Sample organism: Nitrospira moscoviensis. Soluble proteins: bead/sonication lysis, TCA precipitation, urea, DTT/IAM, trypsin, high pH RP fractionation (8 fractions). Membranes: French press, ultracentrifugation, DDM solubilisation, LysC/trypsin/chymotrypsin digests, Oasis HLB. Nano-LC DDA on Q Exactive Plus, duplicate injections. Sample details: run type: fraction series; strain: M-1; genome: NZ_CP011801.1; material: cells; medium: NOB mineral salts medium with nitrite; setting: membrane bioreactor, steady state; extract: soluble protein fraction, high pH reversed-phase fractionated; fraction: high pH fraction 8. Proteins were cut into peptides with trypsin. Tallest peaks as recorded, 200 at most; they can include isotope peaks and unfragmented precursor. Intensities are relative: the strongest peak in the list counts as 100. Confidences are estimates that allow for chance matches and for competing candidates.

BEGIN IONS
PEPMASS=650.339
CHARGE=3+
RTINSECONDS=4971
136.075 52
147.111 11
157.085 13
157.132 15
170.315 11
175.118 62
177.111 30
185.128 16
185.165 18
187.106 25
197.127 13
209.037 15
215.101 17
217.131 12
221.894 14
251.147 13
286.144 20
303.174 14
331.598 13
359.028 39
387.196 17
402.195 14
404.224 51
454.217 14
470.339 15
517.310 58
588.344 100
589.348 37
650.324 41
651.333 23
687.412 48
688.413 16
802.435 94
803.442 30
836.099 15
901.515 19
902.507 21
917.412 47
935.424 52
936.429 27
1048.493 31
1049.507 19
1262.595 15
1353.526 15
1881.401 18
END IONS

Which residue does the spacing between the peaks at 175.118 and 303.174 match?
The peaks are 128.056 apart, matching glutamine (Q) with residue mass 128.059.

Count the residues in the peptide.
It has 17 residues.

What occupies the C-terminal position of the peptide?
The residue is arginine (R).

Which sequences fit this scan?
LTFHADSYLVDVALTQR
Conf.: secure, 99%
Could also be: none

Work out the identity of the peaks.
- 136.075: Y immonium
- 157.132: AL-CO internal
- 175.118: y1
- 185.128: AL internal
- 187.106: VD-CO internal
- 197.127: b2-H2O
- 215.101: VD internal
- 286.144: y2-NH3
- 303.174: y2
- 387.196: y3-NH3
- 404.224: y3
- 517.310: y4
- 588.344: y5
- 589.348: y5 13C
- 687.412: y6
- 688.413: y6 13C
- 802.435: y7
- 803.442: y7 13C
- 901.515: y8
- 917.412: b8-H2O
- 935.424: b8
- 936.429: b8 13C
- 1048.493: b9
- 1262.595: b11

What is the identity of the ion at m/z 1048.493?
It is b9 at m/z 1048.493: the first 9 residues (LTFHADSYL), charge 1+.

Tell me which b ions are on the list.
b8, b9 and b11.

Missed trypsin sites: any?
None.

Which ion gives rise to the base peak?
m/z 588.344 is assigned as y5, that is, the last 5 residues (ALTQR), charge 1+.